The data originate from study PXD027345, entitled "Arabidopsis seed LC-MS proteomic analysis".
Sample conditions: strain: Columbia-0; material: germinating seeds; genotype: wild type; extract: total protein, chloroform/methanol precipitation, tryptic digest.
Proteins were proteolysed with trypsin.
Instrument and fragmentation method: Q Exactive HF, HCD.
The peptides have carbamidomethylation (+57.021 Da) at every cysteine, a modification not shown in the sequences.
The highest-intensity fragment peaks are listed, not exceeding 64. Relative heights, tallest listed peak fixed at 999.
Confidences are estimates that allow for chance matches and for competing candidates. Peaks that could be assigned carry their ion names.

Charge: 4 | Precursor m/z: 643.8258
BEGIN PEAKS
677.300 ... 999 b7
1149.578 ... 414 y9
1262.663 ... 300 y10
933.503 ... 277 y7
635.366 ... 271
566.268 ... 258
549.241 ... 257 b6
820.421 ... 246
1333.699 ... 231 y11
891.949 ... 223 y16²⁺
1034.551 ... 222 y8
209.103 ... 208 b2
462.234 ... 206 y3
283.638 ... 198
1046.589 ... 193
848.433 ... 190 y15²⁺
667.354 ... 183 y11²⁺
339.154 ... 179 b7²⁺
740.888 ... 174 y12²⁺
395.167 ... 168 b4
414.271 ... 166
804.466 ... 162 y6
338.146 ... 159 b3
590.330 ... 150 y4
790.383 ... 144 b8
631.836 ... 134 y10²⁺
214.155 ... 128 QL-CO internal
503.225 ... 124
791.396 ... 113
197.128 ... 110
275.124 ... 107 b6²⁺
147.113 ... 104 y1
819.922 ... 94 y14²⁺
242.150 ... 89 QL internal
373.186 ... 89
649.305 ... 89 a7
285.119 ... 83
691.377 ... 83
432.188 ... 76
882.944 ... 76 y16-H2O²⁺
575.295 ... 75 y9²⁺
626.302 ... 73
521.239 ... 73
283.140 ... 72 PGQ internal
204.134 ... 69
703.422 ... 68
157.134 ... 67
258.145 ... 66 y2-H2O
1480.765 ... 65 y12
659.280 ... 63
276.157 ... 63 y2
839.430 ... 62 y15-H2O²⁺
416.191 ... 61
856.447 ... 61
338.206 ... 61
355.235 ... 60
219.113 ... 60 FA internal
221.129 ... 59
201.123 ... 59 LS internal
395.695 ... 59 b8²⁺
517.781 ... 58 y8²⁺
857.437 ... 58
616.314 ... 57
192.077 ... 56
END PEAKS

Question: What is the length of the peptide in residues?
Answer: Peptide length = 24 residues.

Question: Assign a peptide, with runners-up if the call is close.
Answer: AHEGPGQLSGGTFALDTETLKWEK
Match probability: 99%

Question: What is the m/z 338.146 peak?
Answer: m/z 338.146 is labelled b3, which refers to the first 3 residues (AHE), charge 1+.